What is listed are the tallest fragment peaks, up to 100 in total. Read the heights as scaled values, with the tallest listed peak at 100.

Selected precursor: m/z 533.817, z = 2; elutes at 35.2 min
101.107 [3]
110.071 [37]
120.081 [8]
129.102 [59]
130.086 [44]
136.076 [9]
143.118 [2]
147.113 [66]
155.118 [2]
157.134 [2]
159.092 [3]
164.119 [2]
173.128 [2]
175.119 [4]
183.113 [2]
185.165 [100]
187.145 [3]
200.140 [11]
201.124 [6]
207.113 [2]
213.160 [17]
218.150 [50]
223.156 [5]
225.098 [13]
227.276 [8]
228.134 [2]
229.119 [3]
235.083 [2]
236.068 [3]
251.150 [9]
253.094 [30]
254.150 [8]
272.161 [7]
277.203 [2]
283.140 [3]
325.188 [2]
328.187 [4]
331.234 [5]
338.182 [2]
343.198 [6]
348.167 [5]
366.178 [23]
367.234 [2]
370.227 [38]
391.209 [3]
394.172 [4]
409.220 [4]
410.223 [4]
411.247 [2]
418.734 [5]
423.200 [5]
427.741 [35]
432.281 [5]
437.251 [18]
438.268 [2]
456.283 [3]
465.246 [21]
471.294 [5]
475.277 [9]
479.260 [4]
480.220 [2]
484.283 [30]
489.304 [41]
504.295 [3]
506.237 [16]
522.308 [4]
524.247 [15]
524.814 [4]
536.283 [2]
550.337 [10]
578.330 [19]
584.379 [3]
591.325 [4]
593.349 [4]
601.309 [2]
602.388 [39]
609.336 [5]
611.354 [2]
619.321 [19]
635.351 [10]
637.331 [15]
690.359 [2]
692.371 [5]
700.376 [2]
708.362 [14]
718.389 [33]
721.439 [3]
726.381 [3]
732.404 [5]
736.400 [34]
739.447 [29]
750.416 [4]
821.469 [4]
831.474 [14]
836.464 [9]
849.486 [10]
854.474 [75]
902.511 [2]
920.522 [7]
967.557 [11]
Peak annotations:
mz,ion
101.107,imm. K
110.071,imm. H
129.102,y1-H2O
130.086,y1-NH3
147.113,y1
185.165,a2
200.140,y2-H2O
201.124,y2-NH3
213.160,b2
218.150,y2
223.156,internal HL-CO
225.098,internal DH-CO
229.119,internal ID
251.150,internal HL
253.094,internal DH
254.150,internal LGT-H2O
272.161,internal LGT
328.187,b3
331.234,y3
343.198,internal GTIA
366.178,internal IDH
370.227,y7²⁺
409.220,internal HLGT
418.734,y8-H2O²⁺
423.200,internal DHLG
427.741,y8²⁺
432.281,y4
437.251,a4
465.246,b4
471.294,y5-H2O
475.277,y9-H2O²⁺
479.260,internal IDHL
484.283,y9²⁺
489.304,y5
524.814,precursor-H2O²⁺
550.337,a5
578.330,b5
584.379,y6-H2O
602.388,y6
635.351,b6
718.389,b7-H2O
721.439,y7-H2O
736.400,b7
739.447,y7
831.474,b8-H2O
836.464,y8-H2O
849.486,b8
854.474,y8
902.511,b9-H2O
920.522,b9
967.557,y9
Candidate sequences:
- VIDHLGTIAK [near certain]
Modified residues: none; Molecular formula: C48H83N13O14; Theoretical neutral mass: 1065.6182 Da; Matched intensity: 82%; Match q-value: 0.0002; Stretches of unproven order: none

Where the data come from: The proteins underwent trypsin digestion. The peptide ions were fragmented by HCD.